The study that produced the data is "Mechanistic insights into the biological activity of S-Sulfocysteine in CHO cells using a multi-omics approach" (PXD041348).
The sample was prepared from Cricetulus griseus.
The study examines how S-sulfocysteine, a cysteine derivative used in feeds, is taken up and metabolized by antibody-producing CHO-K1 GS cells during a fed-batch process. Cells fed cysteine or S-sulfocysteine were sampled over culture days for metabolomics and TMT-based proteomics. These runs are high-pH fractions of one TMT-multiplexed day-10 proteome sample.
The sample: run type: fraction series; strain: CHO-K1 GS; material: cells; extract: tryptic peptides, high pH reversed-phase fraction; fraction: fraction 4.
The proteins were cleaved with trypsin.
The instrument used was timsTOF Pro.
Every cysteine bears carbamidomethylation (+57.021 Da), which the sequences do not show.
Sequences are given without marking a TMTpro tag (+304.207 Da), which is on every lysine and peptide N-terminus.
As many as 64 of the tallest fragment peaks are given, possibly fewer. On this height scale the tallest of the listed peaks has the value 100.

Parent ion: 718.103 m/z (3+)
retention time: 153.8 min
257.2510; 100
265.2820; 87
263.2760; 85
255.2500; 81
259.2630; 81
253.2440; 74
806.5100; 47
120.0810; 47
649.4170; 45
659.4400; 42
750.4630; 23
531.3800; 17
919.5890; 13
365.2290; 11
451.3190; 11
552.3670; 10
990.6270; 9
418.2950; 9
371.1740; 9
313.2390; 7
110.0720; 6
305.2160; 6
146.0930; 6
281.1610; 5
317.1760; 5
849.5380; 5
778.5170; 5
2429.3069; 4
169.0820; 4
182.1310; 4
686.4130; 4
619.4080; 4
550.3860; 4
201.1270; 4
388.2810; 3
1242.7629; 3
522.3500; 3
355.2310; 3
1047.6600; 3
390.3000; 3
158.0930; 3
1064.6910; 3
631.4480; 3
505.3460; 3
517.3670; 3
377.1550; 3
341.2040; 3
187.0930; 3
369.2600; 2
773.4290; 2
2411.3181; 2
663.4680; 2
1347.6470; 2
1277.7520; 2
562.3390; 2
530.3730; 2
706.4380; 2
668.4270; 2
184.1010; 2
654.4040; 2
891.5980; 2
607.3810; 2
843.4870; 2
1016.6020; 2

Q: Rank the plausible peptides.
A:
  LLQFLAGQQVTPTK (99%)

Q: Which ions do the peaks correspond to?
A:
120.0810	Imm-F
305.2160	cleaved tag
390.3000	a1
418.2950	b1
451.3190	y1
531.3800	b2
552.3670	y2
631.4480	a3
649.4170	y3
659.4400	b3
750.4630	y4
778.5170	a4
806.5100	b4
849.5380	y5
891.5980	a5
919.5890	b5
990.6270	b6
1047.6600	b7

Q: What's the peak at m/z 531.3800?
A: Ion: b2. m/z: 531.3800. Corresponds to the first 2 residues (LL), charge 1+.